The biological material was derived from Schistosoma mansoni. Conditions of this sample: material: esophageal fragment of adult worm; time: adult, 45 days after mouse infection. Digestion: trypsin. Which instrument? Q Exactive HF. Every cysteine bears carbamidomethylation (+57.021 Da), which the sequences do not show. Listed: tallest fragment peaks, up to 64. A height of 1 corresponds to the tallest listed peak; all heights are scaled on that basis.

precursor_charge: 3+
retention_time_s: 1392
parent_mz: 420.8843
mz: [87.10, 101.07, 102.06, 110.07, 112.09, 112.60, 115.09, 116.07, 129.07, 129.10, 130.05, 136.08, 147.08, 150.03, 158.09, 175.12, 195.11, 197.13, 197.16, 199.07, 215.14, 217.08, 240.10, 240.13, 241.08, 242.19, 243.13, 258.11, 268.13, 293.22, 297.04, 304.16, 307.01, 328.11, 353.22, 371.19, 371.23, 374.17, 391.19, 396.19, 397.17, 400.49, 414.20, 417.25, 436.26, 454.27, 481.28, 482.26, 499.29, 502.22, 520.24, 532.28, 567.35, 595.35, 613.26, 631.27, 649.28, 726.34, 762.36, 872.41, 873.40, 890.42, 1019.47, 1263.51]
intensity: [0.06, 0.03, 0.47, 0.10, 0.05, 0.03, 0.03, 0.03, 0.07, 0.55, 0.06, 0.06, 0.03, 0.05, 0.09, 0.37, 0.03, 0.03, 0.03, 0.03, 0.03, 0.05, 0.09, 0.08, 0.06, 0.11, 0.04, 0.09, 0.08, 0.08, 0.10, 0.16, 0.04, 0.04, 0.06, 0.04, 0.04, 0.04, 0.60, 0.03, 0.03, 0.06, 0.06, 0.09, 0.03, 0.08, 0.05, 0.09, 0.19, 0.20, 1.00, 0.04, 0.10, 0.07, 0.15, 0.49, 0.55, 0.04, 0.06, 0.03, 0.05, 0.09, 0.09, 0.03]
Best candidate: LKEQLEESER
Match probability: 99%
PTMs: none
Molecular formula: C52H89N15O21
Bond coverage: 8 of 9
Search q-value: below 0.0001
Peak assignments: 101.07 is immonium Q, 102.06 is immonium E, 112.09 is immonium R-NH3, 158.09 is y1-NH3, 175.12 is y1, 199.07 is int(ES-H2O), 215.14 is int(LE-CO), 217.08 is int(ES), 240.10 is int(EQ-H2O), 242.19 is b2, 243.13 is int(LE), 258.11 is int(EQ), 304.16 is y2, 353.22 is b3-H2O, 371.19 is int(EQL), 371.23 is b3, 374.17 is y3-NH3, 391.19 is y3, 481.28 is b4-H2O, 482.26 is b4-NH3, 499.29 is b4, 502.22 is y4-H2O, 520.24 is y4, 595.35 is b5-NH3, 631.27 is y5-H2O, 649.28 is y5, 762.36 is y6, 872.41 is y7-H2O, 873.40 is y7-NH3, 890.42 is y7, 1019.47 is y8